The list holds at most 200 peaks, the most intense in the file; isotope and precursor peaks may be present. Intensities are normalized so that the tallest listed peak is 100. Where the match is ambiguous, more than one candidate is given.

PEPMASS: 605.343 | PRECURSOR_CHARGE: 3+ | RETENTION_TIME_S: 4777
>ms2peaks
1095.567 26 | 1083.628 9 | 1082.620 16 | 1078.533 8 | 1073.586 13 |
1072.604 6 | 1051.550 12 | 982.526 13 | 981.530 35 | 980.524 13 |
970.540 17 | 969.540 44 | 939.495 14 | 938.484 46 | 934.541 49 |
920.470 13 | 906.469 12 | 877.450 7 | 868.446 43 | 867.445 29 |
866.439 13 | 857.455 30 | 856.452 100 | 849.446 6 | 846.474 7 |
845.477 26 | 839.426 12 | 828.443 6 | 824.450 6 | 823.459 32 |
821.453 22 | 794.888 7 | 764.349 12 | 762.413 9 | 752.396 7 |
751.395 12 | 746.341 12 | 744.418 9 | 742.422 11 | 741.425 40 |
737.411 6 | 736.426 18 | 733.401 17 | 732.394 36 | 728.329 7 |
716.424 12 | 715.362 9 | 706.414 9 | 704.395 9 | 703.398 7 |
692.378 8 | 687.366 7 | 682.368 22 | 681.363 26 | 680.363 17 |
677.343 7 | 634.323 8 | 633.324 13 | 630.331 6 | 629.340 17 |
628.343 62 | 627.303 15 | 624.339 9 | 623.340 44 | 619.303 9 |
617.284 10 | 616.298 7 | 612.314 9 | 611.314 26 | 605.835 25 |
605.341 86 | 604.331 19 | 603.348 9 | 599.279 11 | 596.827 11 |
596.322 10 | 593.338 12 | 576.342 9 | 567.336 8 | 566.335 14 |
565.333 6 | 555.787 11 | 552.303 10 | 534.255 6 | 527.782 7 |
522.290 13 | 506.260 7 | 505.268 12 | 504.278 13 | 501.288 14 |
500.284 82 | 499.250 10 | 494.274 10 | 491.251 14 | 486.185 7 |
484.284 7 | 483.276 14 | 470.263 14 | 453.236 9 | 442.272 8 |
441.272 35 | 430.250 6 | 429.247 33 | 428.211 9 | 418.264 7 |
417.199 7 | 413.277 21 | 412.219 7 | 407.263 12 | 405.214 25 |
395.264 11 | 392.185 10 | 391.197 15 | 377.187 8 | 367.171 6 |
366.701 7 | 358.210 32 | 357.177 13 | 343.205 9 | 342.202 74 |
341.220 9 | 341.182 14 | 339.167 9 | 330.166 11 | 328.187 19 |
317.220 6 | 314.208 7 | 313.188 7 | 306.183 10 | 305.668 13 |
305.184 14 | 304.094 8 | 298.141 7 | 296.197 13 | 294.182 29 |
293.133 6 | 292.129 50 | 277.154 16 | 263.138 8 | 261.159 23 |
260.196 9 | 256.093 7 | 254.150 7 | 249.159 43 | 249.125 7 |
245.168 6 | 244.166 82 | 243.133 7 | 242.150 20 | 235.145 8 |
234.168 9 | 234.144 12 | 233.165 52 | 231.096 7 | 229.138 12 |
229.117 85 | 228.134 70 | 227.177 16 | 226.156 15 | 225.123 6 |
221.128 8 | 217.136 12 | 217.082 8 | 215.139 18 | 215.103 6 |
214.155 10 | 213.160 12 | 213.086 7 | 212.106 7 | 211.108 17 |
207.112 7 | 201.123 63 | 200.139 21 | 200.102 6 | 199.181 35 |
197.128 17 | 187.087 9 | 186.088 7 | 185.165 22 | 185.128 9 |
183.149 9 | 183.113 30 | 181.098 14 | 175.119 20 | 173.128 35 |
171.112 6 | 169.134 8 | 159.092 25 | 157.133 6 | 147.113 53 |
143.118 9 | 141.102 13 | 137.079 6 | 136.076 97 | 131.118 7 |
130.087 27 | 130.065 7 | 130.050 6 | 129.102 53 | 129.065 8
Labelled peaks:
* 129.102 = y1-H2O
* 130.087 = y1-NH3
* 136.076 = immonium Y
* 137.079 = immonium Y isotope
* 147.113 = y1
* 185.165 = int. LV-CO
* 186.088 = int. AN
* 199.181 = int. IL-CO
* 200.102 = int. QA
* 201.123 = a2
* 211.108 = b2-H2O
* 213.160 = int. LV
* 214.155 = int. QI-CO
* 226.156 = y2-H2O
* 227.177 = int. IL
* 229.117 = b2
* 235.145 = int. VY-CO
* 242.150 = int. QI
* 244.166 = y2
* 245.168 = y2 isotope
* 263.138 = int. VY
* 292.129 = int. YQ
* 293.133 = int. YQ isotope
* 313.188 = int. LQA
* 314.208 = a3
* 328.187 = int. DLV
* 341.182 = y3-NH3
* 342.202 = b3
* 343.205 = b3 isotope
* 357.177 = int. DLQ
* 358.210 = y3
* 391.197 = int. VYQ
* 405.214 = int. YQI
* 412.219 = y4-NH3
* 413.277 = a4
* 428.211 = int. DLQA
* 429.247 = y4
* 430.250 = y4 isotope
* 441.272 = b4
* 442.272 = b4 isotope
* 470.263 = int. QILD
* 491.251 = int. DLVY
* 500.284 = y5
* 501.288 = y5 isotope
* 504.278 = int. LVYQ
* 605.341 = p+++
* 611.314 = y6-NH3
* 612.314 = y6-NH3 isotope
* 628.343 = y6
* 704.395 = a6
* 715.362 = b6-NH3
* 732.394 = b6
* 733.401 = b6 isotope
* 741.425 = y7
* 742.422 = y7 isotope
* 828.443 = b7-NH3
* 839.426 = y8-NH3
* 845.477 = b7
* 846.474 = b7 isotope
* 856.452 = y8
* 857.455 = y8 isotope
* 969.540 = y9
* 970.540 = y9 isotope
* 1073.586 = b9
* 1082.620 = y10
* 1083.628 = y10 isotope
Proposed peptide: LDLVYQILDLQAANPK (confidence 99%)
Elemental formula: C83H136N20O25
Calculated monoisotopic mass: 1812.9985 Da
Explained intensity: 49%
Cleavages seen: 13 of 15
Neutral mass: 1813.007 Da
Order taken from the database: L1-D2, Y5-Q6
Likely interfering peptide: INLWDFIASK [z=2] - b2 228.134, y2 234.144, y3 305.184, b3 341.220, y4 418.264, y5 565.333, y6 680.363, y7 866.439

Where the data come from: Sampled organism(s): Maribacter sp. MAR_2009_72. Cells pelleted, bead-beating lysis, short SDS-PAGE run, in-gel trypsin digestion, C18 desalting; EASY-nLC 1200 with self-packed C18 column, 85 min gradient, Q Exactive HF data-dependent top 15 acquisition, label-free quantification. The sample: strain: MAR_2009_72 (DSM 29384); material: cells; medium: HaHa_100V with 0.3 g/L casamino acids; treatment: galactose; dose: 2 g/L; time: harvest at OD600 0.25. enzyme=trypsin. MS/MS on Q Exactive HF, fragmentation by HCD.